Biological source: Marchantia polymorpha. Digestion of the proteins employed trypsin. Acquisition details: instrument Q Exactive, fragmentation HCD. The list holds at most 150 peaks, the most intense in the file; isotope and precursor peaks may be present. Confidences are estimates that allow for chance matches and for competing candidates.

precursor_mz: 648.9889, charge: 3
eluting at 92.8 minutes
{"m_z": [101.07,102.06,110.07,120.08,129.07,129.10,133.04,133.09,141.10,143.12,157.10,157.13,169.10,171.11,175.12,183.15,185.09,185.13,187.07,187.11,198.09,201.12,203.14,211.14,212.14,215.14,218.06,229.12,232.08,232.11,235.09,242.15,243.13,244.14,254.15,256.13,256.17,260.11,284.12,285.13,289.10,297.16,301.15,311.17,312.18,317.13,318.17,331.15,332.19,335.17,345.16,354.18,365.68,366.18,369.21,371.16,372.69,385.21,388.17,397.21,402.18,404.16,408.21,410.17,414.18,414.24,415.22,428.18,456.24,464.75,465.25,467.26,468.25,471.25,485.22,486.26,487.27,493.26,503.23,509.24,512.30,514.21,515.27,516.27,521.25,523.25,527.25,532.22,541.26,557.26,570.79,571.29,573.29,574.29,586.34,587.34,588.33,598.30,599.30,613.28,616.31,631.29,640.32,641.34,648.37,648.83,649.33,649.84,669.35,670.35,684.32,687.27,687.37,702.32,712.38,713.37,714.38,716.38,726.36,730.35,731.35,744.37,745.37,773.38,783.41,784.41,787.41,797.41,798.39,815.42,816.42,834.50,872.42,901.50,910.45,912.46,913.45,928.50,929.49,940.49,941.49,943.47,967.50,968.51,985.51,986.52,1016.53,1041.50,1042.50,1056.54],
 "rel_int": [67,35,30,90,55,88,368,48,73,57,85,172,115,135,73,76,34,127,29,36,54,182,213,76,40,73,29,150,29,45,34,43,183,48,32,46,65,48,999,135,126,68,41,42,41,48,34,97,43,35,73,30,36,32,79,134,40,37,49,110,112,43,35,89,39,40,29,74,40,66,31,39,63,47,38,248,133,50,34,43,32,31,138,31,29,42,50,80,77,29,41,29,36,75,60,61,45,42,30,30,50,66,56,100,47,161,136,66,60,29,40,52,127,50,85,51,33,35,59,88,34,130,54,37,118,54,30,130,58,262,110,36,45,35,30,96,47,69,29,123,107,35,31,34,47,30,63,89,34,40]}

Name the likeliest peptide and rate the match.
ALC(cam)GLTAGAIGAC(cam)VGSPADLA
Conf.: 99%

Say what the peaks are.
203.14 → y2
318.17 → y3
486.26 → y5
573.29 → y6
185.13 → b2
345.16 → b3
402.18 → b4
515.27 → b5
616.31 → b6
744.37 → b8
815.42 → b9
928.50 → b10
985.51 → b11
468.25 → y5-H2O
598.30 → b6-H2O
726.36 → b8-H2O
797.41 → b9-H2O
967.50 → b11-H2O
157.13 → a2
716.38 → a8
787.41 → a9
242.15 → int. GAI
256.13 → int. SPA
284.12 → int. PAD
289.10 → int. GAC(cam)
301.15 → int. TAGA
317.13 → int. C(cam)VG
331.15 → int. LC(cam)G
371.16 → int. SPAD
388.17 → int. GAC(cam)V
397.21 → int. PADL
404.16 → int. C(cam)VGS
133.04 → Imm-C(cam)
285.13 → int. PAD M+1
516.27 → b5 M+1
745.37 → b8 M+1
816.42 → b9 M+1
968.51 → b11-H2O M+1
986.52 → b11 M+1

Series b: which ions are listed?
b2, b3, b4, b5, b6, b8, b9, b10 and b11.

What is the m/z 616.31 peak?
Ion: b6. m/z: 616.31. Corresponds to the first 6 residues (ALCGLT), charge 1+.

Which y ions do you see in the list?
y2, y3, y5 and y6.